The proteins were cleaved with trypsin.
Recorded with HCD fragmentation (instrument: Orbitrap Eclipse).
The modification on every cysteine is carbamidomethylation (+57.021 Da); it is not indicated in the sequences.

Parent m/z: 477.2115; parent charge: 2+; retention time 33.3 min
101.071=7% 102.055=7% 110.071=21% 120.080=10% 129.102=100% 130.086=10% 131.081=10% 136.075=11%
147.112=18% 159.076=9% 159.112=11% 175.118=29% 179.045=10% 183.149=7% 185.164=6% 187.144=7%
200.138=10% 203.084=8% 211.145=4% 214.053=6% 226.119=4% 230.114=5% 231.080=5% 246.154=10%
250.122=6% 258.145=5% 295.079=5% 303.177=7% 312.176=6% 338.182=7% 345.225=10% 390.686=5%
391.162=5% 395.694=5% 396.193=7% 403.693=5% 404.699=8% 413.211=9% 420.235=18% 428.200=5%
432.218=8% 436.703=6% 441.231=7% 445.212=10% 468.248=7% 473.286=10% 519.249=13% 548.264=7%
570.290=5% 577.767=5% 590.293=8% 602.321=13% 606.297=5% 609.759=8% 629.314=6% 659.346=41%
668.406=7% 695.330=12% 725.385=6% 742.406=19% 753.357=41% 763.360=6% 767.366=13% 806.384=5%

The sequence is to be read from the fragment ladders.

Given a precursor m/z of 477.2115 and a charge of 2+, the neutral mass equals 952.408 Da.

The y series is read from the C-terminus and starts from water plus a proton (19.018):
y1 175.118: +156.100 = R
y2 246.154: +71.036 = A
y3 345.225: +99.071 = V
y4 473.286: +128.061 = Q
y5 602.321: +129.035 = E
y6 659.346: +57.025 = G
y7 806.384: +147.038 = M(+15.99)
The whole peptide (MH+) lies 147.03 above the last y ion, matching M(+15.99)

The assignment is M(+15.99)M(+15.99)GEQVAR, and calculation gives its mass as 952.411 Da.

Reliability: near certain, 99%
Peaks accounted for: 101.071 -> imm. Q | 102.055 -> imm. E | 175.118 -> y1 | 231.080 -> b2-64 | 246.154 -> y2 | 295.079 -> b2 | 345.225 -> y3 | 403.693 -> y7(2+) | 445.212 -> p-64(2+) | 473.286 -> y4 | 602.321 -> y5 | 659.346 -> y6 | 806.384 -> y7